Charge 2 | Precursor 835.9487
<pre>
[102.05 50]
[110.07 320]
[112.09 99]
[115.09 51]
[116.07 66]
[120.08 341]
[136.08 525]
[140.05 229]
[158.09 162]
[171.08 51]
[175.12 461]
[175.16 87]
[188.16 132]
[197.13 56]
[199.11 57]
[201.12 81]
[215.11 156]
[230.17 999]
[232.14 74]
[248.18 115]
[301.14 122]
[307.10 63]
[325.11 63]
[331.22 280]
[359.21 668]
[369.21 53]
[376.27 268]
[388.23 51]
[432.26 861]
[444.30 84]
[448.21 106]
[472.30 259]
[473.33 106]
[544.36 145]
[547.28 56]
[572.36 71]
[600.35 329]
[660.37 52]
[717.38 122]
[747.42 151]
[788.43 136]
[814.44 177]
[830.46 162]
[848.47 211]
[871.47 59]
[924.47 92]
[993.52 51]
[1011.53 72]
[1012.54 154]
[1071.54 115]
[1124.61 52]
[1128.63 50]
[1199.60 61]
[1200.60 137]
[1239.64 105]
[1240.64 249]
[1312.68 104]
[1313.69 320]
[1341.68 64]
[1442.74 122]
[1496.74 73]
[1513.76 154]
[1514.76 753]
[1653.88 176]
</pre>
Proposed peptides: {"(tmt)-ELQFTYLDTVGR": "very high"}
Molecular formula: C73[13C]4H120N17[15N]O23
Calculated mass: 1669.8878 Da
Share of listed intensity explained: 58%
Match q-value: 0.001
From protein: Dolichyl-diphosphooligosaccharide--protein glycosyltransferase subunit 1 (NEMVEDRAFT_v1g241029, A7RVR9)
Position in protein: 390-401
Residues whose order the peaks leave open: T9-V10
Annotated peaks:
<pre>
[102.05 50] = immonium E
[110.07 320] = n/a
[112.09 99] = immonium R-NH3
[115.09 51] = n/a
[116.07 66] = n/a
[120.08 341] = immonium F
[136.08 525] = immonium Y
[140.05 229] = n/a
[158.09 162] = y1-NH3
[171.08 51] = n/a
[175.12 461] = y1
[175.16 87] = n/a
[188.16 132] = n/a
[197.13 56] = n/a
[199.11 57] = n/a
[201.12 81] = int TV
[215.11 156] = y2-NH3
[230.17 999] = cleaved tag
[232.14 74] = y2
[248.18 115] = n/a
[301.14 122] = n/a
[307.10 63] = n/a
[325.11 63] = n/a
[331.22 280] = a1
[359.21 668] = b1
[369.21 53] = n/a
[376.27 268] = n/a
[388.23 51] = n/a
[432.26 861] = y4
[444.30 84] = a2
[448.21 106] = n/a
[472.30 259] = b2
[473.33 106] = n/a
[544.36 145] = n/a
[547.28 56] = y5
[572.36 71] = a3
[600.35 329] = b3
[660.37 52] = y6
[717.38 122] = n/a
[747.42 151] = b4
[788.43 136] = n/a
[814.44 177] = n/a
[830.46 162] = b5-H2O
[848.47 211] = b5
[871.47 59] = n/a
[924.47 92] = y8
[993.52 51] = b6-H2O
[1011.53 72] = b6
[1012.54 154] = n/a
[1071.54 115] = y9
[1124.61 52] = b7
[1128.63 50] = n/a
[1199.60 61] = y10
[1200.60 137] = n/a
[1239.64 105] = b8
[1240.64 249] = n/a
[1312.68 104] = y11
[1313.69 320] = n/a
[1341.68 64] = n/a
[1442.74 122] = n/a
[1496.74 73] = n/a
[1513.76 154] = n/a
[1514.76 753] = n/a
[1653.88 176] = n/a
</pre>

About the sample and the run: Species of origin: Nematostella vectensis. Enzyme: trypsin. Data were collected on Q Exactive.